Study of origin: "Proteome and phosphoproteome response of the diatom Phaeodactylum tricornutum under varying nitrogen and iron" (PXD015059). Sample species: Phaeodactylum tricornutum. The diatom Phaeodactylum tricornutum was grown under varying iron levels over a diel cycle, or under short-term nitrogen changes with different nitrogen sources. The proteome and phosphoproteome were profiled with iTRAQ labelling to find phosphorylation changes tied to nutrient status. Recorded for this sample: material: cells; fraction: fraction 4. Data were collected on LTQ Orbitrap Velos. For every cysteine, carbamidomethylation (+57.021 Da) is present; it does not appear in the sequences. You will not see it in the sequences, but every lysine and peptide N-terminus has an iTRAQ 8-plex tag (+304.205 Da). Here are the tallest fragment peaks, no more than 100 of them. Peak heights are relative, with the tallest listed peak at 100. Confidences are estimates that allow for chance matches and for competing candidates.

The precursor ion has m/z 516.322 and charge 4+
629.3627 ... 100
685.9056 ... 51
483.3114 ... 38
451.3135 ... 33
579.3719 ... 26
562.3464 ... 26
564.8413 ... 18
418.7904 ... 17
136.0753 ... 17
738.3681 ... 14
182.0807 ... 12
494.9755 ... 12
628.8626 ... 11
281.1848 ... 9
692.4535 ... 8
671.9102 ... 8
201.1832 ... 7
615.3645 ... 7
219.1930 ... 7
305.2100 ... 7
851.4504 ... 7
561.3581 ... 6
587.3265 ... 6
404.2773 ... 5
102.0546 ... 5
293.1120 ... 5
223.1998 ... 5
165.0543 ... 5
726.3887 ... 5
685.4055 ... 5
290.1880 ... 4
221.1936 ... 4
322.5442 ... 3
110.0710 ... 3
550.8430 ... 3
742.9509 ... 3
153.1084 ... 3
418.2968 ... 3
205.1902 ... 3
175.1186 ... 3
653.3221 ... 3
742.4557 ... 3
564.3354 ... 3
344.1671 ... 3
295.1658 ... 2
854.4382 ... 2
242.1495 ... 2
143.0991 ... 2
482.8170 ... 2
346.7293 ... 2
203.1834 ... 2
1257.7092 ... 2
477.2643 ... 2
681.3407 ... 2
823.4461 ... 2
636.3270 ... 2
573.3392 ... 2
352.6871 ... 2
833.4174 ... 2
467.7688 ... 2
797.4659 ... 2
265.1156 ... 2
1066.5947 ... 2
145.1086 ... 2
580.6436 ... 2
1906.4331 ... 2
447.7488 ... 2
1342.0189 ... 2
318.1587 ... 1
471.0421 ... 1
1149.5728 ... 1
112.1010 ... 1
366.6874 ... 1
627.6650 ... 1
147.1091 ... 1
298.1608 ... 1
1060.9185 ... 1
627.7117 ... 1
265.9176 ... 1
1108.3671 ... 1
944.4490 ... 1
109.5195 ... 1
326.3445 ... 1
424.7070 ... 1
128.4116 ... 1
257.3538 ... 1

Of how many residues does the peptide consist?
A total of 9 residues.

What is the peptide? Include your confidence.
VKEYELLQK
Estimated confidence: high

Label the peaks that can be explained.
451.31 is y1 +K, 579.37 is y2 +Q, 290.19 is y2^2, 692.45 is y3 +L, 346.73 is y3^2, 404.28 is b1 +V, 418.79 is b2^2 +K, 483.31 is b3^2 +E, 564.84 is b4^2 +Y, 1257.71 is b5 +E, 629.36 is b5^2, 685.91 is b6^2 +L, 561.36 is y2-H2O, 562.35 is y2-NH3, 797.47 is b8-H2O^2, 242.15 is int LQ, 265.12 is int EY-CO, 293.11 is int EY, 854.44 is int KEYE, 102.05 is imm. E, 136.08 is imm. Y, 305.21 is cleaved tag

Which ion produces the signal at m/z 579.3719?
That's y2 at m/z 579.3719, in other words the last 2 residues (QK), charge 1+.